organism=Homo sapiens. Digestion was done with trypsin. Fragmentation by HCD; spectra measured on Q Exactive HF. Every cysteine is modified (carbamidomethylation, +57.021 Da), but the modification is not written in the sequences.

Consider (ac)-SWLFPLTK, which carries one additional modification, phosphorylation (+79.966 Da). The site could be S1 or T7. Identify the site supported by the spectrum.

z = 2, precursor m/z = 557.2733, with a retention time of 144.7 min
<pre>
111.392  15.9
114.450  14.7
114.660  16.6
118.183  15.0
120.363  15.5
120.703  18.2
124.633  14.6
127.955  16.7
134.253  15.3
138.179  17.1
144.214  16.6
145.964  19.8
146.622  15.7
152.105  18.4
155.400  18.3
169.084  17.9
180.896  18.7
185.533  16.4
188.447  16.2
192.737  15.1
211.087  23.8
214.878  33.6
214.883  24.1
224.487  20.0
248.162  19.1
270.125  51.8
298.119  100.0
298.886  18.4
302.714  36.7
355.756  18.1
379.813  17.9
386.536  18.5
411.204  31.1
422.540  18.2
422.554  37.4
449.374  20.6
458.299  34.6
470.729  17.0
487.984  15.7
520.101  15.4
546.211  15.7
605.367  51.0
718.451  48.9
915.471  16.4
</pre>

What is seen for y4 at 458.299, y5 at 605.367 and y6 at 718.451 fits S1 and does not fit T7. With the modification at S1, the peptide reads (ac)-S(ph)WLFPLTK.

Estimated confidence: 99%
Annotation: y2 +TK (248.162) | y4 +PL (458.299) | y5 +F (605.367) | y6 +L (718.451) | b2-H3PO4 (298.119) | b3-H3PO4 (411.204)